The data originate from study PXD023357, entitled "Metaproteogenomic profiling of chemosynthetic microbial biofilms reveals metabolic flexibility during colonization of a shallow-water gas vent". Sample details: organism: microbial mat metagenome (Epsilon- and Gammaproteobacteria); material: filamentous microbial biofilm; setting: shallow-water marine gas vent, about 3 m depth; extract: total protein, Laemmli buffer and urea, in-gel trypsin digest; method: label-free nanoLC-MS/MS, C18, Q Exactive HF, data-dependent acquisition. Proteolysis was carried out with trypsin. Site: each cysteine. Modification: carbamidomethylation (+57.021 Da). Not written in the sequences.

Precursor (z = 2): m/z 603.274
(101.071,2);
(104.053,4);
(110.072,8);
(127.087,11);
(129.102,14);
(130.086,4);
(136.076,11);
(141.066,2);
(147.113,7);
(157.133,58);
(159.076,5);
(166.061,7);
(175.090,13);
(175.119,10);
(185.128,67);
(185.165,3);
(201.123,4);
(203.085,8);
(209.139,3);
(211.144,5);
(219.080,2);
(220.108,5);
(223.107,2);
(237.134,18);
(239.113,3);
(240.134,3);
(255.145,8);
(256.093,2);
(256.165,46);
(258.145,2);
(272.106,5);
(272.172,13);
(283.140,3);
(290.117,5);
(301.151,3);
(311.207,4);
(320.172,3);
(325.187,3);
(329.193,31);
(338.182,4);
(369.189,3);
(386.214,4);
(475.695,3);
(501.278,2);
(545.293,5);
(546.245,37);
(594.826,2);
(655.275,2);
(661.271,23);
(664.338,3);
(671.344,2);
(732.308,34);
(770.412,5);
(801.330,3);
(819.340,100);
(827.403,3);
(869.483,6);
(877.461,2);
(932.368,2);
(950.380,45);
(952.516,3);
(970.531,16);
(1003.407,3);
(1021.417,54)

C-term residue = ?
It is arginine (R).

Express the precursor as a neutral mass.
In daltons, 1204.533, from (m/z − 1.00728) × 2.

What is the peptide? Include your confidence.
ALAMSADCNPR
Certainty: very strong, 99%

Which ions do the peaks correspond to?
104.053: immonium M
141.066: int SA-H2O
157.133: a2+
159.076: int SA
175.090: int AM-CO
175.119: y1+
185.128: b2+
203.085: int AM
219.080: int MS
255.145: y2-NH3+
256.165: b3+
272.106: int AMS-H2O
272.172: y2+
290.117: int AMS
386.214: y3+
475.695: y8++
546.245: y4+
661.271: y5+
732.308: y6+
801.330: y7-H2O+
819.340: y7+
932.368: y8-H2O+
950.380: y8+
1003.407: y9-H2O+
1021.417: y9+

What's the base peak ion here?
Identity of m/z 819.340: y7+ - the last 7 residues (SADCNPR), charge 1+.

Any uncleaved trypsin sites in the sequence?
There are none.

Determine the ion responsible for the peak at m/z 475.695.
Peak at m/z 475.695, assigned y8++: the last 8 residues (MSADCNPR), charge 2+.

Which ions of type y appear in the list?
y1, y2, y3, y4, y5, y6, y7, y8 and y9.